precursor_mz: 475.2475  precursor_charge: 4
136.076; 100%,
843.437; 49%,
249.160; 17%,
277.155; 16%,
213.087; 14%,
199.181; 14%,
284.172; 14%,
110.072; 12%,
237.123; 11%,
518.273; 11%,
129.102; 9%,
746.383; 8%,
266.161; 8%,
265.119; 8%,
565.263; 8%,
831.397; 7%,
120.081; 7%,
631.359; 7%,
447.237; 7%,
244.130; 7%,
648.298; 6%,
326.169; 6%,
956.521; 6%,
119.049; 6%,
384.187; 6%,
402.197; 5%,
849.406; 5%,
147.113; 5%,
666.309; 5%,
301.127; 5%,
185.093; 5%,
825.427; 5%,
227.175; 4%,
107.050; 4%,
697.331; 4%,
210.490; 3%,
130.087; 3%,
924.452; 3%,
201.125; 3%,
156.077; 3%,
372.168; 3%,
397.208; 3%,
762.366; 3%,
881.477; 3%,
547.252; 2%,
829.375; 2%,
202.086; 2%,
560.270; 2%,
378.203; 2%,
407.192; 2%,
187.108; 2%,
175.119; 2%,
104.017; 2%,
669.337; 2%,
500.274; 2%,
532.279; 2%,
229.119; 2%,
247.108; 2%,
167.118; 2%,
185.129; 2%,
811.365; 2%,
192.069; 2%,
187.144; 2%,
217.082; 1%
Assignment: KDGTYTYLLPDIAYHK
Confidence: 99%
Modifications: none; Chemical formula: C89H132N20O26; Theoretical neutral mass: 1896.9622 Da; Mass error: -0.7 ppm; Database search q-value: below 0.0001; From protein: Arginine--tRNA ligase (argS, P46906); Residues: 310-325; Organism: Bacillus subtilis; Observed mass: 1896.961 Da; Stretches of unproven order: K1-D2, G3-T4
Fragment ions:
ion	m/z
imm. H	110.07
y1-H2O	129.10
y1-NH3	130.09
imm. Y	136.08
y1	147.11
internal PD-CO	185.09
internal IA	185.13
internal LL-CO	199.18
internal DI-CO	201.13
internal PD	213.09
internal LL	227.18
internal DI	229.12
internal TY-CO	237.12
b2	244.13
internal TY-H2O	247.11
internal YL-CO	249.16
internal TY	265.12
y2-H2O	266.16
internal YL	277.16
y2	284.17
internal LPD	326.17
internal AYH	372.17
internal TYL	378.20
b4-H2O	384.19
internal PDIA	397.21
b4	402.20
y3	447.24
y4	518.27
b5-H2O	547.25
internal PDIAY	560.27
b5	565.26
y5	631.36
b6-H2O	648.30
b6	666.31
internal PDIAYH	697.33
y6	746.38
b7-H2O	811.37
y7-H2O	825.43
b7	829.38
y7	843.44
b8-H2O	924.45
y8	956.52

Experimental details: The sample is from Bacillus subtilis subsp. subtilis str. 168. Sample details: strain: 168. Digestion enzyme: trypsin. The measurements were made on Q Exactive.